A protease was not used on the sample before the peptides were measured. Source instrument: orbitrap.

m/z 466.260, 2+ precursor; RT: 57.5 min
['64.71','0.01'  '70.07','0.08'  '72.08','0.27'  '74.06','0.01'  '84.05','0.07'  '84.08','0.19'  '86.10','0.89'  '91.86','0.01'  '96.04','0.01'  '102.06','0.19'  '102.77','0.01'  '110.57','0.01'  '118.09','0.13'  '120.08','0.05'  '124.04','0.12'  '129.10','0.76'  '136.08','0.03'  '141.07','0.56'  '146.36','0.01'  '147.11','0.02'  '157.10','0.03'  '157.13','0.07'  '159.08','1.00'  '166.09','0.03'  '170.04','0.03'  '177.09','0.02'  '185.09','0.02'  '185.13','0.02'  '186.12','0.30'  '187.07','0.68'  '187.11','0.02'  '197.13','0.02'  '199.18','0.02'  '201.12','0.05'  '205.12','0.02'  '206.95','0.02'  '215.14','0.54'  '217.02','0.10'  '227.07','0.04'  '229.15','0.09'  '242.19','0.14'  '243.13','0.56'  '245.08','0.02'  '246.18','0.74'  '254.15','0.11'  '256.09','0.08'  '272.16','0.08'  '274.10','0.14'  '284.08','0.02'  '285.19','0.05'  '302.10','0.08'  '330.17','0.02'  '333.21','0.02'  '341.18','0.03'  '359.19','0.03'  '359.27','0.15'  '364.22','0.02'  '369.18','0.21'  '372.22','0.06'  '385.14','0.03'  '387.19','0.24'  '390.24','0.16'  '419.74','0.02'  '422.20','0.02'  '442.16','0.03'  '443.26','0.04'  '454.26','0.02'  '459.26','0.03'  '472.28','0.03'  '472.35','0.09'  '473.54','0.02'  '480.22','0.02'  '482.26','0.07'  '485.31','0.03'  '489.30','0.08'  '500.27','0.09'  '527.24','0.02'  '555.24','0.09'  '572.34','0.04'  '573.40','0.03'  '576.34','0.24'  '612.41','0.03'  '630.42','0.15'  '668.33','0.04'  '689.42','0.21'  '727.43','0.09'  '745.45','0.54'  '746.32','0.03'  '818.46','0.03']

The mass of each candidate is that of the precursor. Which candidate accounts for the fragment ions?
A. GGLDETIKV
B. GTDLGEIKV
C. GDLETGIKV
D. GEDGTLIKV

D, which is GEDGTLIKV. Matched b and y ions: 3 for A, 6 for B, 3 for C and 9 for D.

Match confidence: almost certain, 99%
Peak assignments:
72.08,imm. V
74.06,imm. T
84.05,imm. E-H2O
84.08,imm. K-NH3
86.10,imm. L/I
102.06,imm. E
118.09,y1
159.08,a2
187.07,b2
197.13,int(TL-H2O)
215.14,int(TL)
227.07,int(ED-H2O)
229.15,y2-NH3
242.19,int(IK)
245.08,int(ED)
246.18,y2
254.15,int(GTL-H2O)
272.16,int(GTL)
274.10,a3
284.08,b3-H2O
302.10,b3
359.27,y3
364.22,y7-H2O(2+)
387.19,int(DGTL)
442.16,b5-H2O
472.35,y4
555.24,b6-H2O
573.40,y5
612.41,y6-H2O
630.42,y6
668.33,b7-H2O
727.43,y7-H2O
745.45,y7
Likely interfering peptide: LEISVGKSV [z=2] - y2 205.12, b2 243.13, y3 333.21, y4 390.24, y5 489.30, y6 576.34, y7 689.42, y8 818.46